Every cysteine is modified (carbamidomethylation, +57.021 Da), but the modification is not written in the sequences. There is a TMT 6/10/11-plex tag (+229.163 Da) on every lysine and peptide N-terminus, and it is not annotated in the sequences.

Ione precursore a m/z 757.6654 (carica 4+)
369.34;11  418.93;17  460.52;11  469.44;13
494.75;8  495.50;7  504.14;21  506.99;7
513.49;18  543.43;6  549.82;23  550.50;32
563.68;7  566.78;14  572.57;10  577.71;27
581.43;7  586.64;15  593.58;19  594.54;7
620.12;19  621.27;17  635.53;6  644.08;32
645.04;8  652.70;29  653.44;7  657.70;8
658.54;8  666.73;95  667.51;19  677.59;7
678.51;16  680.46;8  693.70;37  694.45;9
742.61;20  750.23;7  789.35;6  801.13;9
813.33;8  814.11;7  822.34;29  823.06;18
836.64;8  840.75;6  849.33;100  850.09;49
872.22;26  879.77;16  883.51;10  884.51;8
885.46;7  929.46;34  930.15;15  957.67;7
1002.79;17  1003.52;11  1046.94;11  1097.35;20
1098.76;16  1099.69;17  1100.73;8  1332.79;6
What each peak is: 369.34 -> b5++, 418.93 -> b6++, 469.44 -> b7++, 513.49 -> y2, 543.43 -> b3, 549.82 -> y7++, 586.64 -> b9++, 593.58 -> y8++, 644.08 -> y9++, 666.73 -> b10++, 680.46 -> b4, 693.70 -> y10++, 750.23 -> y11++, 822.34 -> b13++, 836.64 -> b6, 849.33 -> y13++, 929.46 -> y14++, 1002.79 -> y15++, 1098.76 -> y7
Call: ILSHGVTSFCPTLVTSPPEVYHK (prob. 0.99)
PTMs: only the fixed ones; Elemental formula: C133[13C]8H221N31[15N]2O38S; Theoretical neutral mass: 3026.6305 Da; Backbone bonds with an ion: 14 of 22

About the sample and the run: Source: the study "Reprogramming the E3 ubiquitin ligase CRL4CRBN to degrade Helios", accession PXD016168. The biological material was derived from Homo sapiens. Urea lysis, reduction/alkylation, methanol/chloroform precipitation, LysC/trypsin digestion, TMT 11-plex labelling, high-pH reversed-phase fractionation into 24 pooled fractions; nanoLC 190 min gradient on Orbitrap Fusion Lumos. Sample conditions: run type: fraction series; strain: Jurkat; material: cells; health: T-cell acute lymphoblastic leukemia cell line; time: 4 hours; tmt channels: vehicle (DMSO) x3, ALV1 1 µM, ALV2 1 µM; fraction: 17. Enzyme used for proteolysis: trypsin. Mass spectrometer: Orbitrap Fusion Lumos. Fragmentation method: CID. Fragment tolerance: 0.5 m/z.